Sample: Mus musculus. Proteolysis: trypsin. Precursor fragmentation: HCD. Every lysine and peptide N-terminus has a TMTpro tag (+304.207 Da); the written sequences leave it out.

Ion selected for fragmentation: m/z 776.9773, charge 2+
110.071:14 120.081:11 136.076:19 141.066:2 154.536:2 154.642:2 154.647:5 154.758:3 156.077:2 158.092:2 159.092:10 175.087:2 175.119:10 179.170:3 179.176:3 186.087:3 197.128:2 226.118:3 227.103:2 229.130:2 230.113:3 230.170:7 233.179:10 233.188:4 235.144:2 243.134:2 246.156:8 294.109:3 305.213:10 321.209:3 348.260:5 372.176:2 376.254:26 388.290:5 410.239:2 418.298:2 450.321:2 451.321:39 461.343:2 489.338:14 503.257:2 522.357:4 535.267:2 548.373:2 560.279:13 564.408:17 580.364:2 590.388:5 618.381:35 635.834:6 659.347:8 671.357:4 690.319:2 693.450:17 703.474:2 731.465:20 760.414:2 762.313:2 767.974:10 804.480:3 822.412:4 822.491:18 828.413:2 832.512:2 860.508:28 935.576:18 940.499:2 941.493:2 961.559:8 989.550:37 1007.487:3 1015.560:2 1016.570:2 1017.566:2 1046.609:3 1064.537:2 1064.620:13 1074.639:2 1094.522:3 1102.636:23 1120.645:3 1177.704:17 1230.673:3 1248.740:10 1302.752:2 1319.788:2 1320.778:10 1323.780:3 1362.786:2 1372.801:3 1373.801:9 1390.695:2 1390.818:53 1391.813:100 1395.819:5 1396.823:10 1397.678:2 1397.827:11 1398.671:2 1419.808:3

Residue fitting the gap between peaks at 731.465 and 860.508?
That is a gap of 129.043, so it matches glutamate (E) (residue mass 129.043).

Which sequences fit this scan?
ALELEELK
Certainty: 99%

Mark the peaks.
451.321: y1, 564.408: y2, 693.450: y3, 822.491: y4, 935.576: y5, 1064.620: y6, 1177.704: y7, 376.254: b1, 489.338: b2, 618.381: b3, 731.465: b4, 860.508: b5, 989.550: b6, 1102.636: b7, 804.480: y4-18, 1046.609: y6-18, 348.260: a1, 461.343: a2, 590.388: a3, 703.474: a4, 832.512: a5, 961.559: a6, 1074.639: a7, 767.974: precursor-18^2+, 243.134: LE internal, 372.176: ELE internal, 305.213: whole tag

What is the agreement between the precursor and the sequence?
That is an error of +2.0 ppm, since the calculated m/z is 776.9757.